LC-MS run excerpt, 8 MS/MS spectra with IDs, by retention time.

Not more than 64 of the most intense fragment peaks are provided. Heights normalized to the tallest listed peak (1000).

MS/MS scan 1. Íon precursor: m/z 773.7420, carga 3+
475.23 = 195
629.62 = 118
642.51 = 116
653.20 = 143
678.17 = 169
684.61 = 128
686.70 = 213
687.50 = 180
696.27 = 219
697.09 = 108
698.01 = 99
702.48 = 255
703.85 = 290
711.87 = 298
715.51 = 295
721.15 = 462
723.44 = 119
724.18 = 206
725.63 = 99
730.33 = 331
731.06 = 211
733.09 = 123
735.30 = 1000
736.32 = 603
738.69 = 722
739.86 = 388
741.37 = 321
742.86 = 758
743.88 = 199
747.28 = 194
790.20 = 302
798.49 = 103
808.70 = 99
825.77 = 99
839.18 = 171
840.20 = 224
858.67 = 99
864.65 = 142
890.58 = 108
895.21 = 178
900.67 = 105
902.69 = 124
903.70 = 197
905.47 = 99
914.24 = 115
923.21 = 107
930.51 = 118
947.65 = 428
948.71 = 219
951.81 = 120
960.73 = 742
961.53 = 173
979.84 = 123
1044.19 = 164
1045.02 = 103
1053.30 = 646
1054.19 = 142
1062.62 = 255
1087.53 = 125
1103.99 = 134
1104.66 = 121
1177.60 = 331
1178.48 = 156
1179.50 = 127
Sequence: ITGKNQVTATKDDGSTQVINTK
Match confidence: 99%
Other contenders: -
Peak annotations: {"y4": 475.23, "b12²⁺": 629.62, "y6": 702.48, "y13²⁺": 703.85, "b14²⁺": 715.51, "b7-H2O": 723.44, "b7": 741.37, "y15²⁺": 790.20, "b17-H2O²⁺": 864.65, "y8": 890.58, "y17²⁺": 903.70, "b18²⁺": 923.21, "y9-NH3": 930.51, "y9": 947.65, "y9 isotope": 948.71, "y18²⁺": 960.73, "b19²⁺": 979.84, "y20²⁺": 1053.30, "y10": 1062.62, "y11": 1177.60, "y11 isotope": 1178.48}

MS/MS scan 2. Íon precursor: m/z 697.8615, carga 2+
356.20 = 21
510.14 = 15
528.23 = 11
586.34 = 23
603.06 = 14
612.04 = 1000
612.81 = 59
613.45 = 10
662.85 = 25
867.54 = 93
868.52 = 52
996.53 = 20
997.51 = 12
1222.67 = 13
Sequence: ATPEEPAILDNPK
Match confidence: 90%
Other contenders: -
Peak annotations: {"b5-H2O": 510.14, "b5": 528.23, "y5": 586.34, "y11²⁺": 612.04, "y8": 867.54, "y8 isotope": 868.52, "y9": 996.53, "y9 isotope": 997.51, "y11": 1222.67}

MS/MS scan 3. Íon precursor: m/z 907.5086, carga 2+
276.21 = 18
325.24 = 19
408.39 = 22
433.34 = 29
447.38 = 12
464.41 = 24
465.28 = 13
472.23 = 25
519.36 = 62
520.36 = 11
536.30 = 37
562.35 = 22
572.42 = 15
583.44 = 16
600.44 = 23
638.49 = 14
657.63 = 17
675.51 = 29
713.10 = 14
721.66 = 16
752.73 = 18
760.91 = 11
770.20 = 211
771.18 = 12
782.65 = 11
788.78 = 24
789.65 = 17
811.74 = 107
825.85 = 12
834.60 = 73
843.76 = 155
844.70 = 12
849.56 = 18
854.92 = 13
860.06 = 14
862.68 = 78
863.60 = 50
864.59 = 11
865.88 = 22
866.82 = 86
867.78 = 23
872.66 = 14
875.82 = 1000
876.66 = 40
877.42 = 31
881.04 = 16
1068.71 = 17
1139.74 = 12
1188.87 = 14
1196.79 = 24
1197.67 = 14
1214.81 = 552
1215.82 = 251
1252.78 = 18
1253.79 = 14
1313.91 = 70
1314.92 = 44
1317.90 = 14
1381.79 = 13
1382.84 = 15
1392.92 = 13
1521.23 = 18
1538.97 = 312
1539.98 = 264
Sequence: KM(ox)PQVPTDLLLETGKK
Match confidence: 99%
Other contenders: -
Peak annotations: {"y4": 433.34, "y5": 562.35, "b5": 600.44, "y6": 675.51, "y14²⁺": 770.20, "y7": 788.78, "y15²⁺": 843.76, "b10": 1139.74, "y11-H2O": 1196.79, "y11": 1214.81, "y11 isotope": 1215.82, "b11": 1252.78, "b11 isotope": 1253.79, "y12": 1313.91, "y12 isotope": 1314.92, "b12": 1381.79, "y14": 1538.97}

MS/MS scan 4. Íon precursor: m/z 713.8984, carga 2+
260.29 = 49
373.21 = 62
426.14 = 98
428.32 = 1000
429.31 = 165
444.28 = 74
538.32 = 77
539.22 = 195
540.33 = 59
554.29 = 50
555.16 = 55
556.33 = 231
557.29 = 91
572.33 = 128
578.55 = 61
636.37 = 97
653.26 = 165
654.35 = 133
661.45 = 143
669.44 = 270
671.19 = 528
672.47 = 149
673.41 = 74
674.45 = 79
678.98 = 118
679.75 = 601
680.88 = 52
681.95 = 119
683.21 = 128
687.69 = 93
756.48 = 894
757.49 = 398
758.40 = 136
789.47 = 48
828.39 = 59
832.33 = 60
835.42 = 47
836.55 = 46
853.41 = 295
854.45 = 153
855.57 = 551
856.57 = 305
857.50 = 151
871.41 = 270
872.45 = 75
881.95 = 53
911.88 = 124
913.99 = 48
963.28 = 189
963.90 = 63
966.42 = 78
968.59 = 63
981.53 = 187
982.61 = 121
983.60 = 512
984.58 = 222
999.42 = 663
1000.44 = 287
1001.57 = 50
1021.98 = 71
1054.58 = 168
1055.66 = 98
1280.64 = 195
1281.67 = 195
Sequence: GDVTAQVSLQPALK
Match confidence: 99%
Other contenders: -
Peak annotations: {"y2": 260.29, "b4": 373.21, "b5-H2O": 426.14, "y4": 428.32, "y4 isotope": 429.31, "b5": 444.28, "y5-H2O": 538.32, "y5-NH3": 539.22, "y5-NH3 isotope": 540.33, "b6-H2O": 554.29, "b6-NH3": 555.16, "y5": 556.33, "y5 isotope": 557.29, "b6": 572.33, "y11²⁺": 578.55, "b7-H2O": 653.26, "y6": 669.44, "b7": 671.19, "y7": 756.48, "y7 isotope": 757.49, "b9-H2O": 853.41, "y8": 855.57, "y8 isotope": 856.57, "b9": 871.41, "b9 isotope": 872.45, "b10-H2O": 981.53, "b10-H2O isotope": 982.61, "y9": 983.60, "y9 isotope": 984.58, "b10": 999.42, "b10 isotope": 1000.44, "y10": 1054.58, "y10 isotope": 1055.66, "b13": 1280.64, "b13 isotope": 1281.67}

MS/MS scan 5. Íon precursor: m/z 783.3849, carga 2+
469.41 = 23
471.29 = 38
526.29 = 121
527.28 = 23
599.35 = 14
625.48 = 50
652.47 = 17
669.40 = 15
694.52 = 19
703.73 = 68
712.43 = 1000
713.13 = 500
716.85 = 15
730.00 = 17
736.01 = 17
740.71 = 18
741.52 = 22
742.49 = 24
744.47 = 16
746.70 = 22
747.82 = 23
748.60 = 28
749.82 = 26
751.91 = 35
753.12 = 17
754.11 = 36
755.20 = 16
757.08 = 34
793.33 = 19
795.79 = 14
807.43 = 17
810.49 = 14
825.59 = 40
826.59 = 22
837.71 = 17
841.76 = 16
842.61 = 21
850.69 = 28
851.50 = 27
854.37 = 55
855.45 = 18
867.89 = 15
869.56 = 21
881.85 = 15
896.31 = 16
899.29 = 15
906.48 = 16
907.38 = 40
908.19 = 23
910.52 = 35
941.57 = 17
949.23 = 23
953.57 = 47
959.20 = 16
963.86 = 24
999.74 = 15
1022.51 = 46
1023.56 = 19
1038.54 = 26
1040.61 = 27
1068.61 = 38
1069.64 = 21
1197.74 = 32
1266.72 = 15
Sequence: AAPEEDQISVGFFR
Match confidence: 99%
Other contenders: -
Peak annotations: {"y3": 469.41, "y4": 526.29, "y4 isotope": 527.28, "y5": 625.48, "y6": 712.43, "b7": 741.52, "y7": 825.59, "y7 isotope": 826.59, "b8": 854.37, "b8 isotope": 855.45, "y8": 953.57, "b10-H2O": 1022.51, "b10": 1040.61, "y9": 1068.61, "y10": 1197.74}

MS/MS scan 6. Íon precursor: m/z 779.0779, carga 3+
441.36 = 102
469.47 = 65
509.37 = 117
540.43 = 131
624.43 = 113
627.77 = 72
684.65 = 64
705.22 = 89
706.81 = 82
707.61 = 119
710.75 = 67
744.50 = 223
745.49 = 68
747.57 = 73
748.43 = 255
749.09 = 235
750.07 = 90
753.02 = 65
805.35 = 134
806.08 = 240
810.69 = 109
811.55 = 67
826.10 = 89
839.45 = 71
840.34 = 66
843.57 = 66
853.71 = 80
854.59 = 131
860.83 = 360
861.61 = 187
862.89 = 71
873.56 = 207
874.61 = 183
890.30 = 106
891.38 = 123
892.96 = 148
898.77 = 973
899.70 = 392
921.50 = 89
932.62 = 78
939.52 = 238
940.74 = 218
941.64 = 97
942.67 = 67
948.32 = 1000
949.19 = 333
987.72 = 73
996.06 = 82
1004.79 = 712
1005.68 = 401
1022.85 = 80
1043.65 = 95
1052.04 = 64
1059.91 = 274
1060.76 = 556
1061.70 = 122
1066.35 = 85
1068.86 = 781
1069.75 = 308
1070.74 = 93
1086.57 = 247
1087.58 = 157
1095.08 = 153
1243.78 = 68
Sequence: AKQIVWNGPVGVFEWDKFSK
Match confidence: 99%
Other contenders: -
Peak annotations: {"b4": 441.36, "y4": 509.37, "b5": 540.43, "y5": 624.43, "y13²⁺": 748.43, "y14²⁺": 805.35, "y15²⁺": 898.77, "y7-H2O": 921.50, "y7": 939.52, "y16²⁺": 948.32, "y17²⁺": 1004.79, "y18²⁺": 1068.86, "y8": 1086.57, "y8 isotope": 1087.58, "b19²⁺": 1095.08}

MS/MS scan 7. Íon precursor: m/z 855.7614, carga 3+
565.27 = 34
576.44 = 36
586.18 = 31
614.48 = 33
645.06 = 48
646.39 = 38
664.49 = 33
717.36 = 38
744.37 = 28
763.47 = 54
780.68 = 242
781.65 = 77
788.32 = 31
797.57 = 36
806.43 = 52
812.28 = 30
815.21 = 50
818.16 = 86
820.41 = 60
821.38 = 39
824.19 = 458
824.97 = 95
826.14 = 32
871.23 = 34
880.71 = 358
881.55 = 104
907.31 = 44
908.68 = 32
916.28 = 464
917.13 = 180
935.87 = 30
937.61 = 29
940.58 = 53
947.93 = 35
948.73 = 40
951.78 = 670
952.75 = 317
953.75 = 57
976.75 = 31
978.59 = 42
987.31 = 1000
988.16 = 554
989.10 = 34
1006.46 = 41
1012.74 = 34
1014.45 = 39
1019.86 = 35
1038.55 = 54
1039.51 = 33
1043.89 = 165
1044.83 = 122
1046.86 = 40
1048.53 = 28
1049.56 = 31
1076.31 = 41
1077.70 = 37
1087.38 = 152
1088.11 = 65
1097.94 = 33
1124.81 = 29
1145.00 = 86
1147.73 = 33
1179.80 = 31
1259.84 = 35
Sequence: GGYDSIAAAISGLTHITGHEGGEPVR
Match confidence: 99%
Other contenders: -
Peak annotations: {"y6": 614.48, "b7": 664.49, "y15²⁺": 780.68, "b9": 806.43, "y24³⁺": 818.16, "y16²⁺": 824.19, "y17²⁺ or y8": 880.71, "y18²⁺": 916.28, "y9": 937.61, "y19²⁺": 951.78, "y20²⁺": 987.31, "b11": 1006.46, "y10": 1038.55, "y10 isotope": 1039.51, "y21²⁺": 1043.89, "y22²⁺": 1087.38, "y23²⁺": 1145.00}

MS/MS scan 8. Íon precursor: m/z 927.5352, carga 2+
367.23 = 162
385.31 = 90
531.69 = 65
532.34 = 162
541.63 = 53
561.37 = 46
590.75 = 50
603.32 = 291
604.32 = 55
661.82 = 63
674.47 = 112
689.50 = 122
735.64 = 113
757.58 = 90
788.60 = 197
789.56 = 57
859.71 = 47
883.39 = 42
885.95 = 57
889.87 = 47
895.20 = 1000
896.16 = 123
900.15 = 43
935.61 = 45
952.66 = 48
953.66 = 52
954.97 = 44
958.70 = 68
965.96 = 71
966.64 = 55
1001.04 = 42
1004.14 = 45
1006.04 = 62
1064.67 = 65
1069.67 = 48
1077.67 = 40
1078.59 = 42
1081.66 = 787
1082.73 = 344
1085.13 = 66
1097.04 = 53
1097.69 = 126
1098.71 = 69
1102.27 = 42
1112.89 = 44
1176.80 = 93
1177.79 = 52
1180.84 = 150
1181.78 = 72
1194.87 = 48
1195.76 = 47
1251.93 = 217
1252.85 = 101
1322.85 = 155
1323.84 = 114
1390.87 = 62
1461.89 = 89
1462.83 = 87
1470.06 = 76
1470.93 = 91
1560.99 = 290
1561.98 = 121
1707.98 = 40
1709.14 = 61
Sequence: (ac)-AASIFAAVPRAPPVAVFK
Match confidence: 99%
Other contenders: -
Peak annotations: {"b4-H2O": 367.23, "b4": 385.31, "b5": 532.34, "y10²⁺": 541.63, "b6": 603.32, "b6 isotope": 604.32, "b7": 674.47, "y14²⁺": 735.64, "y7": 757.58, "y9-H2O": 966.64, "y10-NH3": 1064.67, "a11": 1069.67, "y10": 1081.66, "y10 isotope": 1082.73, "b11": 1097.69, "b11 isotope": 1098.71, "b12-H2O": 1176.80, "y11": 1180.84, "y11 isotope": 1181.78, "b12": 1194.87, "y12": 1251.93, "y12 isotope": 1252.85, "y13": 1322.85, "y13 isotope": 1323.84, "b14": 1390.87, "b15": 1461.89, "b15 isotope": 1462.83, "y14": 1470.06, "b16": 1560.99, "b16 isotope": 1561.98, "b17": 1707.98}

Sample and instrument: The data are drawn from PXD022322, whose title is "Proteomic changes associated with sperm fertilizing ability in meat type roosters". The sample was obtained from Gallus gallus. Recorded for this sample: material: spermatozoa. enzyme=trypsin. Recorded on LTQ Orbitrap Velos. Fragment masses are of low resolution, good to about 0.5 m/z.